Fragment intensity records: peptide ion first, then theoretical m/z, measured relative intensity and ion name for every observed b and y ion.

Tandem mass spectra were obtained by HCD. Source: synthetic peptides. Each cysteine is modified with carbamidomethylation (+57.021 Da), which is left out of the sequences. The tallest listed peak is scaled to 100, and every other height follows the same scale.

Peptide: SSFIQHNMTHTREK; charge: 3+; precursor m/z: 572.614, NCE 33
147.113 9 y1
175.071 34 b2
322.140 31 b3
335.685 9 y5++
386.209 6 y6++
432.257 8 y3
435.224 11 b4
473.216 2 b8++
508.751 16 y8++
533.304 30 y4
563.282 4 b5
577.280 100 y9++
641.309 54 y10++
670.363 34 y5
697.852 91 y11++
700.341 6 b6
771.386 98 y12++
785.365 2 b13++
814.384 2 b7
814.902 12 y13++
902.451 18 y7
945.425 2 b8
1016.494 36 y8
1153.553 16 y9
1281.612 3 y10

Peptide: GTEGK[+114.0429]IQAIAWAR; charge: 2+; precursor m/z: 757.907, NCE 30
159.076 4 b2
175.119 9 y1
246.156 18 y2
288.119 1 b3
345.140 2 b4
432.235 19 y3
503.272 50 y4
542.293 4 b10++
585.841 10 y9++
587.278 22 b5
614.352 15 y10++
616.357 24 y5
678.873 7 y11++
687.394 50 y6
700.362 20 b6
729.397 8 y12++
815.452 100 y7
828.421 6 b7
899.458 6 b8
928.536 95 y8
1012.542 8 b9
1083.579 3 b10
1170.674 7 y9
1227.696 15 y10
1269.659 2 b11
1356.738 3 y11

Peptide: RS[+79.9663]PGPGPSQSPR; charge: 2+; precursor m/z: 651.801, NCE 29
175.119 7 y1
272.172 8 y2
324.107 87 b2
359.204 4 y3
478.181 16 b4
490.251 2 y10++
632.255 6 b6
671.347 7 y6
825.421 18 y8
882.443 2 y9
944.399 4 b9
979.496 100 y10
1031.431 4 b10
1128.483 4 b11

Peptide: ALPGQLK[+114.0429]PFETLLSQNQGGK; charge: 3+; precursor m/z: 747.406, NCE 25
147.113 3 y1
185.128 16 b2
204.134 3 y2
261.156 9 y3
282.181 1 b3
316.162 2 y6++
359.678 3 y7++
389.214 3 y4
416.220 7 y8++
467.261 3 b5
472.762 4 y9++
503.257 13 y5
523.285 5 y10++
580.345 7 b6
631.316 18 y6
648.851 7 b11++
705.393 8 b12++
709.867 16 y13++
718.348 100 y7
761.935 4 b13++
822.483 8 b7
830.936 11 y14++
831.432 90 y8
887.478 7 y15++
944.516 17 y9
980.018 6 y17++
1028.545 83 y18++
1045.564 11 y10
1174.606 3 y11
1418.727 8 y13

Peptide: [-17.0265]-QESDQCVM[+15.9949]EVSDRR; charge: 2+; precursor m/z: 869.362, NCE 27
175.119 12 y1
331.220 64 y2
443.141 4 b4
504.251 2 y8++
571.199 12 b5
584.266 4 y9++
632.347 5 y5
648.295 100 y10++
705.809 2 y11++
731.230 15 b6
749.325 9 y12++
761.390 2 y6
830.299 10 b7
908.425 2 y7
977.334 5 b8
1106.376 5 b9
1205.445 4 b10
1563.605 2 b13

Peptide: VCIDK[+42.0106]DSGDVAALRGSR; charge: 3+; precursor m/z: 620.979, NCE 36
175.119 7 y1
260.106 34 b2
319.172 6 y3
365.720 2 y7++
373.190 1 b3
415.254 44 y8++
472.767 1 y9++
501.278 8 y10++
544.794 72 y11++
602.307 40 y12++
687.360 61 y13++
730.432 1 y7
744.874 100 y14++
801.416 74 y15++
829.500 7 y8
881.431 21 y16++